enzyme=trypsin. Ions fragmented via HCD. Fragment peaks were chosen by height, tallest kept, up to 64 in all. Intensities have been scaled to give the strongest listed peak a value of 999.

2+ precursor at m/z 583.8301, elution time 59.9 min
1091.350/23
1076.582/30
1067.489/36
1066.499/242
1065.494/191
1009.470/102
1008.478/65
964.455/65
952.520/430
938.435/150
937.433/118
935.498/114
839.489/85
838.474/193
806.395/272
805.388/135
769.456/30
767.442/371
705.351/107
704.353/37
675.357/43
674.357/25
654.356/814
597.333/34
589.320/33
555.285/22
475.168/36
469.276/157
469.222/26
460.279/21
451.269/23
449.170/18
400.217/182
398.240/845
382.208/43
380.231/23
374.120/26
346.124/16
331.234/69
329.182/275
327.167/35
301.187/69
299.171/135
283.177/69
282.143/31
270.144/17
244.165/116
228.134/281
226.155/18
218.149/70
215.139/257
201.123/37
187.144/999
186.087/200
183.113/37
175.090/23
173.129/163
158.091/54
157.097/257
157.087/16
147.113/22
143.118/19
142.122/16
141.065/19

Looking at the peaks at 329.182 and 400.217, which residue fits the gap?
The peaks are 71.035 apart, matching alanine (A) with residue mass 71.037.

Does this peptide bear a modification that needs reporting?
None to report.

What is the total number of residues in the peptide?
Number of residues: 12.

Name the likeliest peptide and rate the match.
TINAIGQAPGPK
Probability: 99%

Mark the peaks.
147.11 → y1
158.09 → int. NA-CO
186.09 → int. NA
187.14 → a2
215.14 → b2
226.16 → y2-H2O
244.17 → y2
283.18 → y3-H2O
299.17 → y6 2+
301.19 → y3
329.18 → b3
380.23 → y4-H2O
382.21 → b4-H2O
398.24 → y4
400.22 → b4
469.28 → y5
597.33 → y6
654.36 → y7
767.44 → y8
838.47 → y9
935.50 → y10-NH3
952.52 → y10
Further peaks fit a co-eluting peptide: VGAMTDEEIAK (2+, m/z 582.28): b2 157.10, y2 218.15, b3 228.13, y3 331.23, y4 460.28, y5 589.32, y7 805.39